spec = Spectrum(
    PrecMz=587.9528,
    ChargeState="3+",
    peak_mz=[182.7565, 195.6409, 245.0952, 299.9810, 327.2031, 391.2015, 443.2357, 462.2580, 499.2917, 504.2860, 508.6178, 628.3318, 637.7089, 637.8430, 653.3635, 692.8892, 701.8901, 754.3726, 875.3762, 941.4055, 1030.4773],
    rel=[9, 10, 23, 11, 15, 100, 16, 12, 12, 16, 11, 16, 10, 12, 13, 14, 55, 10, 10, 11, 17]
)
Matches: {"KEQLEGSSGNNNIPM(ox)K": "90%"}
Mods: oxidation on M15
Chemical formula: C71H120N22O28S
Calculated mass: 1760.8363 Da
Mass error: +0.1 ppm
Explained intensity: 52%
Backbone bonds with an ion: 5 of 15
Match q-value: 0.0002
Taxon: Saccharomyces cerevisiae
Measured neutral mass: 1760.837 Da
Residues the ladder does not order: K1-L4, G6-N10, P14-K16
Annotated peaks: 245.0952 -> int PM(ox) | 327.2031 -> y3-CH4SO | 391.2015 -> y3 | 499.2917 -> b4 | 504.2860 -> y4 | 628.3318 -> b5 | 754.3726 -> b7-H2O | 1030.4773 -> b10

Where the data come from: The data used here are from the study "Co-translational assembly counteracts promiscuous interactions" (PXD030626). Sample origin: Saccharomyces cerevisiae. Strep-Tactin affinity pull-down eluates reduced (TCEP), alkylated (IAA), S-trap tryptic digestion, OASIS desalting; nano-LC C18 (50 cm) 90 min gradient, data-dependent HCD on Orbitrap Fusion Lumos. Recorded for this sample: material: affinity pull-down eluate. The proteins were cleaved with trypsin. Which instrument? Orbitrap Fusion Lumos. Charge deconvolution was applied to those fragments whose charge was readable.